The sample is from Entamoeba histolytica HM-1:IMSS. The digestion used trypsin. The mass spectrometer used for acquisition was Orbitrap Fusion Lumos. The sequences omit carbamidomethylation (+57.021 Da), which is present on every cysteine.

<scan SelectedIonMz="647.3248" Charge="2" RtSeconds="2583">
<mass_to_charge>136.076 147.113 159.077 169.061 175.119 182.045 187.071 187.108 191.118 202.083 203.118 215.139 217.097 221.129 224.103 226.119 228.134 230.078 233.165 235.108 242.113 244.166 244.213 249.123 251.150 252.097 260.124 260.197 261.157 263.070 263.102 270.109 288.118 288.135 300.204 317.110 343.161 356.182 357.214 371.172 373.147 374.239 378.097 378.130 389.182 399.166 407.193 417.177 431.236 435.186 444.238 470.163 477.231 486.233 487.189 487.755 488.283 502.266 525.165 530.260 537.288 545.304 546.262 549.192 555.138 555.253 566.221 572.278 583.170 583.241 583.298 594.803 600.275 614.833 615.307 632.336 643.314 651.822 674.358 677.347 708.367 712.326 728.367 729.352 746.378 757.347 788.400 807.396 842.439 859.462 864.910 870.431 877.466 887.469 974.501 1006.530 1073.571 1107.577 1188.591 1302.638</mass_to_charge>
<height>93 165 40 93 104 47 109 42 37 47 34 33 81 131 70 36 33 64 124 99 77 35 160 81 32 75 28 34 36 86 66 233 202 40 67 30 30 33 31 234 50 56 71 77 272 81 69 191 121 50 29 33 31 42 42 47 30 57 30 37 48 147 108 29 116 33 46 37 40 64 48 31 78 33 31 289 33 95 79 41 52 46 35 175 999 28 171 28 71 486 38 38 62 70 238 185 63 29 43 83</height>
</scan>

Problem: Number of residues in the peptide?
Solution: Peptide length = 12 residues.

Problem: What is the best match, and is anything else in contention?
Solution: EGTFINSGNNIK (0.99)

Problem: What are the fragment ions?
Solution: y7 at 746.378, y8 at 859.462, y6 at 632.336, b3-18 at 270.109, b3 at 288.118, b4-18 at 417.177, y9 at 1006.530, y7-17 at 729.352, y1 at 147.113, y5 at 545.304, internal TF-28 at 221.129, internal FI-28 at 233.165, b2 at 187.071, b2-18 at 169.061, internal TF at 249.123, y8-17 at 842.439, a4 at 407.193, y3 at 374.239, b4 at 435.186, internal NSGN at 373.147, internal NS at 202.083, a2 at 159.077, b5-18 at 530.260, internal FI at 261.157, y7-18 at 728.367, y2 at 260.197, internal IN at 228.134, y3-17 at 357.214, y6-17 at 615.307, y4 at 488.283, y10 at 1107.577, a3 at 260.124
Probably mixed in: FDDM[Oxidation]INDVSVNKDQQR (3+), giving y1 at 175.119, b2 at 263.102, b3 at 378.130, y3 at 431.236, b4 at 525.165, y4 at 546.262, y5 at 674.358, y6 at 788.400, y7 at 887.469, y8 at 974.501, y9 at 1073.571, y10 at 1188.591, y11 at 1302.638